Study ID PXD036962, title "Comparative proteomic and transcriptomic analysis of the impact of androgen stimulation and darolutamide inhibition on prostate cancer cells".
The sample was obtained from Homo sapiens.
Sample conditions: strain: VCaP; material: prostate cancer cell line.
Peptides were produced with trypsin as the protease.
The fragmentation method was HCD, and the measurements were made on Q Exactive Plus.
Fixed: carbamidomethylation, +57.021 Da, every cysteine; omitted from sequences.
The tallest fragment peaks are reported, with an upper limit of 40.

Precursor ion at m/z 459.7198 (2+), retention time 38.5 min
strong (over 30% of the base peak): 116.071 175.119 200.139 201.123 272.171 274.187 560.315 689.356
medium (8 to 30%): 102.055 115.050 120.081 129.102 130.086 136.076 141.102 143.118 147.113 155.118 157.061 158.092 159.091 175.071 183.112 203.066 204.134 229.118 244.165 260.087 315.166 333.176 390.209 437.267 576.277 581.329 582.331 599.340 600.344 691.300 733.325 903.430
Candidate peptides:
- NIDGWEGK | 99%
Modified residues: none | Chemical formula: C40H59N11O14 | Calculated mass: 917.4243 Da | Mass error: +0.8 ppm | Bonds covered: 5 of 7 | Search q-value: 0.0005
Matched peaks:
- a2, 200.139
- y1-H2O, 129.102
- y6, 691.300
- y2, 204.134
- y1, 147.113
- W immonium, 159.091
- a3, 315.166
- y5, 576.277
- E immonium, 102.055
- y1-NH3, 130.086
- y3, 333.176